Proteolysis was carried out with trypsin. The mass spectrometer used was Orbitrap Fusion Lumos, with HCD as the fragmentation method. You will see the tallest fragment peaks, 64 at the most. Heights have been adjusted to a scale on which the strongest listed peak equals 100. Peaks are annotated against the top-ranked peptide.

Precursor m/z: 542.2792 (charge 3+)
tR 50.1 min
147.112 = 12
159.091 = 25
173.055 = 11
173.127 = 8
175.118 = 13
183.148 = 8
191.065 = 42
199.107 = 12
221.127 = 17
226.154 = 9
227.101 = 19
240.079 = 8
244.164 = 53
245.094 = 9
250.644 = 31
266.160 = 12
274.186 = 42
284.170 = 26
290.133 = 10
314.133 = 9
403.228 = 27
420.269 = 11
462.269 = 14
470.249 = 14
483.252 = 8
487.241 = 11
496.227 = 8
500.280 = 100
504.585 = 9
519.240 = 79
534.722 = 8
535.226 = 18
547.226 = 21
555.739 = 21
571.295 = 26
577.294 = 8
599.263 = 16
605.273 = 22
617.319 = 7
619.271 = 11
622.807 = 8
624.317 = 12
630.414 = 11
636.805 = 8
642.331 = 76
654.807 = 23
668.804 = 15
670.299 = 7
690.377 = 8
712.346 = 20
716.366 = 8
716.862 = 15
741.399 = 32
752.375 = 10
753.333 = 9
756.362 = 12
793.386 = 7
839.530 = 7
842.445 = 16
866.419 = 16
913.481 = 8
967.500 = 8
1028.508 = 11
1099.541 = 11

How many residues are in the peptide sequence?
A total of 15 residues.

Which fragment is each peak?
147.112 (y1 +K); 284.170 (y2 +H); 470.249 (y3 +W); 571.295 (y4 +T); 642.331 (y5 +A); 741.399 (y6 +V); 842.445 (y7 +T); 913.481 (y8 +A); 1028.508 (y9 +D); 1099.541 (y10 +A); 504.585 (y14^3); 712.346 (b7); 266.160 (y2-H2O); 624.317 (y5-H2O); 866.419 (b9-H2O); 183.148 (a2); 314.133 (internal PES); 496.227 (internal ATWH); 599.263 (internal PESVAD); 159.091 (imm W)

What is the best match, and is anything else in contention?
LPESVADATVATWHK, 99%